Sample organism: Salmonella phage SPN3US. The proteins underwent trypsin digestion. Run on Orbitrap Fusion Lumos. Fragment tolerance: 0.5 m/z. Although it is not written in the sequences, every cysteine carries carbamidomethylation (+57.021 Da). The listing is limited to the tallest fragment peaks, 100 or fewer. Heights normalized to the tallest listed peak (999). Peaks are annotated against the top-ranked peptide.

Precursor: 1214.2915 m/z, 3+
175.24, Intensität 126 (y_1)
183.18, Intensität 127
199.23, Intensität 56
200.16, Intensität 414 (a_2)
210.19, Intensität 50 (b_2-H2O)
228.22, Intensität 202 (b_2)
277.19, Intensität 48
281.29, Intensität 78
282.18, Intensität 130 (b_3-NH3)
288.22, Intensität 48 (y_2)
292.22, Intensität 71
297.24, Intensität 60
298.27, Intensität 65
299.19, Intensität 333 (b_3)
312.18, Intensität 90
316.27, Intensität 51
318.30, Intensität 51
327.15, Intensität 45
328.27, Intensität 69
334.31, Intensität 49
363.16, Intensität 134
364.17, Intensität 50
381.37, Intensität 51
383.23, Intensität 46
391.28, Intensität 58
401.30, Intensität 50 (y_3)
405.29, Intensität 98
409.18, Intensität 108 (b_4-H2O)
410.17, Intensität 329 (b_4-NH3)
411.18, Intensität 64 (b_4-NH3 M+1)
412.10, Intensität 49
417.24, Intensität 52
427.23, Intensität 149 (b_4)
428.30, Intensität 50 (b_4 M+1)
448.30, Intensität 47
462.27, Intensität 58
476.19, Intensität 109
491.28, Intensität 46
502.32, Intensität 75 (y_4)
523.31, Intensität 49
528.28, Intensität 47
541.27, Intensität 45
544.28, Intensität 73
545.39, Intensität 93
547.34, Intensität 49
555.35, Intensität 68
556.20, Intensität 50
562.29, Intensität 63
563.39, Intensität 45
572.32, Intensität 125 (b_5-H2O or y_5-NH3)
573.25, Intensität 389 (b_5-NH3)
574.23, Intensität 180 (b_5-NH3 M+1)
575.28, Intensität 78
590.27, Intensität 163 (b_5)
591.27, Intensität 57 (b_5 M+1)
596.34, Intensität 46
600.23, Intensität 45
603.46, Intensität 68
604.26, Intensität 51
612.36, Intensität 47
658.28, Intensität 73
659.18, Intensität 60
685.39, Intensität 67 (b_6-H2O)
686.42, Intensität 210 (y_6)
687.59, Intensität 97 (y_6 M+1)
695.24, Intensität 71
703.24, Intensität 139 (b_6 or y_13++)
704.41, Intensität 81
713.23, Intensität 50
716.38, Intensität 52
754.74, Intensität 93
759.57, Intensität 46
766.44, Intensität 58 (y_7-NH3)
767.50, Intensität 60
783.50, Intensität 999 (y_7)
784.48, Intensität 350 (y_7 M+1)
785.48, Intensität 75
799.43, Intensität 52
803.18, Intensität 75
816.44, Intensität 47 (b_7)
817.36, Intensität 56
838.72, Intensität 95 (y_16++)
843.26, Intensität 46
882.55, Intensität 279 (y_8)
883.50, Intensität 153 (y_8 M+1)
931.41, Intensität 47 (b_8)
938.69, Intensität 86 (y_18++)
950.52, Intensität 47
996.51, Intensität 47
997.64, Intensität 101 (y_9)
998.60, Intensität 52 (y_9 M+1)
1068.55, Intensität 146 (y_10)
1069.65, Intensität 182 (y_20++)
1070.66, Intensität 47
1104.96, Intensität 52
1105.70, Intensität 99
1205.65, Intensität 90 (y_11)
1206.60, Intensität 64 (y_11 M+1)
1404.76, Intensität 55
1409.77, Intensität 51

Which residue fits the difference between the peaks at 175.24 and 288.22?
The separation is 112.98, consistent with leucine or isoleucine (L/I) at residue mass 113.08.

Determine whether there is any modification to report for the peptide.
No, none.

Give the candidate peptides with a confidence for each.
{"QVAQYILDNSNSVAFDTVASIAQHADVPPSTLIR": 0.99}

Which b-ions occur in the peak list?
b2, b3, b4, b5, b7 and b8.